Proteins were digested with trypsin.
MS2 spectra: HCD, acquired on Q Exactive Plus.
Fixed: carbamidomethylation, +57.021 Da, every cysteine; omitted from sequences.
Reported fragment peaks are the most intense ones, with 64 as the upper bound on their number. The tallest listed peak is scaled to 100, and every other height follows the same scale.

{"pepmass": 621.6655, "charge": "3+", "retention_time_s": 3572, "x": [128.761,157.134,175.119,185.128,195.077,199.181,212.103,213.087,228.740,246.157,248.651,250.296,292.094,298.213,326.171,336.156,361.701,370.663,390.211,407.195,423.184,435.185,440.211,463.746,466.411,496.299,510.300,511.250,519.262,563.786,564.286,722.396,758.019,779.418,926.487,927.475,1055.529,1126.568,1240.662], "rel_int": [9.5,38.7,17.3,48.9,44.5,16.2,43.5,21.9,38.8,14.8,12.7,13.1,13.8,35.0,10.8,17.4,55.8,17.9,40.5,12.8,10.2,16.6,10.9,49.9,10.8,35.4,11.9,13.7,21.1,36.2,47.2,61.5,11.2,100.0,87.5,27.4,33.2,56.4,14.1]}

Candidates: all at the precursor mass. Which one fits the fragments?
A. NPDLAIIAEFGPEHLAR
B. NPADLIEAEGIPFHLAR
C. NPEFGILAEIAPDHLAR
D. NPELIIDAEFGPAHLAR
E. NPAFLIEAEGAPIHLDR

A, NPDLAIIAEFGPEHLAR. The b and y ions that match come to 16 for A, 6 for B, 7 for C, 5 for D and 2 for E.

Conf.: almost certain, 99%
Fragment ions: 175.119 -> y_1 | 246.157 -> y_2 | 496.299 -> y_4 | 248.651 -> y_4++ | 722.396 -> y_6 | 361.701 -> y_6++ | 779.418 -> y_7 | 390.211 -> y_7++ | 926.487 -> y_8 | 463.746 -> y_8++ | 1055.529 -> y_9 | 1126.568 -> y_10 | 563.786 -> y_10++ | 212.103 -> b_2 | 440.211 -> b_4 | 511.250 -> b_5 | 519.262 -> y_9-H2O++ | 195.077 -> b_2-NH3 | 423.184 -> b_4-NH3 | 157.134 -> internal LA-CO | 185.128 -> internal LA | 213.087 -> internal PD | 298.213 -> internal LAI | 326.171 -> internal PDL | 564.286 -> y_10++ isotope